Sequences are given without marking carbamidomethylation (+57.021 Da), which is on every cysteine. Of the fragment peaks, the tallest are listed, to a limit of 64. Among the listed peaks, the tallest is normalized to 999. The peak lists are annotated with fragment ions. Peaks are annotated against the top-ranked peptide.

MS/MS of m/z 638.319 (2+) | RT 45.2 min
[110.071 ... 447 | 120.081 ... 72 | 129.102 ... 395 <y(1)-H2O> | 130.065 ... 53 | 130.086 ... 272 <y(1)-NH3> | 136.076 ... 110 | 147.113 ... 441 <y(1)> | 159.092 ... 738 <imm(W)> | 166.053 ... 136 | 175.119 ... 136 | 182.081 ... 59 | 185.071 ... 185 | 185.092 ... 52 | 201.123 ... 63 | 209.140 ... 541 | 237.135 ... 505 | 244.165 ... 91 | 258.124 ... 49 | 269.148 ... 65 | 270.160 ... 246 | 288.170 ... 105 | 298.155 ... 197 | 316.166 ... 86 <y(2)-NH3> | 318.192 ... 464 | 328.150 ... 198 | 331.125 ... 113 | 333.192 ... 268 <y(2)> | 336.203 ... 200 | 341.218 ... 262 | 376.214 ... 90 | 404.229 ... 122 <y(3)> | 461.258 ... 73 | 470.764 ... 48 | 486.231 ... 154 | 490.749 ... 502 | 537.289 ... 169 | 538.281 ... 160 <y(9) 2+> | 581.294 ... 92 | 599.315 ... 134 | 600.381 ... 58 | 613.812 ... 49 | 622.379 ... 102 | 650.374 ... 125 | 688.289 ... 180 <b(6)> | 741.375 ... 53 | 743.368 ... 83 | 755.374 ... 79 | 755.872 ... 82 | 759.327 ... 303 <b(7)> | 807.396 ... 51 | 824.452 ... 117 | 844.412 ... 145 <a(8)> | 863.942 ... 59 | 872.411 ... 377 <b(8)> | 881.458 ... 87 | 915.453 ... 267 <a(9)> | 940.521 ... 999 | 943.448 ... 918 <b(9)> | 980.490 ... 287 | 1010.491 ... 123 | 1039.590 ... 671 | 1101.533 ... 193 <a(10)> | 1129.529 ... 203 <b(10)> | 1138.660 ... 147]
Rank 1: AETRDDAIAWK
Assignment confidence: secure, 99%
Modified residues: none | Formula: C55H86N16O19 | Monoisotopic mass: 1274.6255 Da | Bonds covered: 6 of 10 | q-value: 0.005 | Source protein: Pleckstrin homology domain containing B1 (PLEKHB1, A0ABZ3NNR8) | Location: 186-196 | Measured neutral mass: 1274.623 Da

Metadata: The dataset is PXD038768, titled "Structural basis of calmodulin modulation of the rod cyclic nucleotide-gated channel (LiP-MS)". The sample is from Bos taurus. Recorded for this sample: material: rod outer segment membranes. The protease used was trypsin. Tandem mass spectra were obtained on Orbitrap Exploris 480 by means of HCD fragmentation.